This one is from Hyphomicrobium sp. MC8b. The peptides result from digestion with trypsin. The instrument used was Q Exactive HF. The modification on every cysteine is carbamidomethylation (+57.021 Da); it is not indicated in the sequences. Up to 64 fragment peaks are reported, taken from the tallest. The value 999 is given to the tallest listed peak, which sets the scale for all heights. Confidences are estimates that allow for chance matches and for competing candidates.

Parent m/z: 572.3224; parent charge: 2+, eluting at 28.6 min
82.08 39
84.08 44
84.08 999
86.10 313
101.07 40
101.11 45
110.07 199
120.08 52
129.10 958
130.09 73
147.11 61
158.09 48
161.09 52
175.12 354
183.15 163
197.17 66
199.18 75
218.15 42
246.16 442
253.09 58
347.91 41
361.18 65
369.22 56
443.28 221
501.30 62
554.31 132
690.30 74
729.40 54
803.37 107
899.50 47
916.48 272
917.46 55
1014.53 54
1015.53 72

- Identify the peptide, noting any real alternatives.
  KVLLVDDDAR
Certainty: high, 99%

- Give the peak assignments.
  175.12: y1 +R
246.16: y2 +A
361.18: y3 +D
690.30: y6 +VDD
916.48: y8 +LL
1015.53: y9 +V
158.09: y1-NH3
101.11: a1
84.08: imm. K-NH3
86.10: imm. L/I

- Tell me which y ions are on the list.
  y1, y2, y3, y6, y8 and y9.

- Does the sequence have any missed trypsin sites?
  1 found, after K1.

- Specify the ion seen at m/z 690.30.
  m/z 690.30 corresponds to y6, i.e. the last 6 residues (VDDDAR), charge 1+.

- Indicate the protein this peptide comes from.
  histidine kinase (SAMN04488557_1675, A0A1I7NDD5, Hyphomicrobium facile), residues 1780 to 1789 (shared; other genes: 1).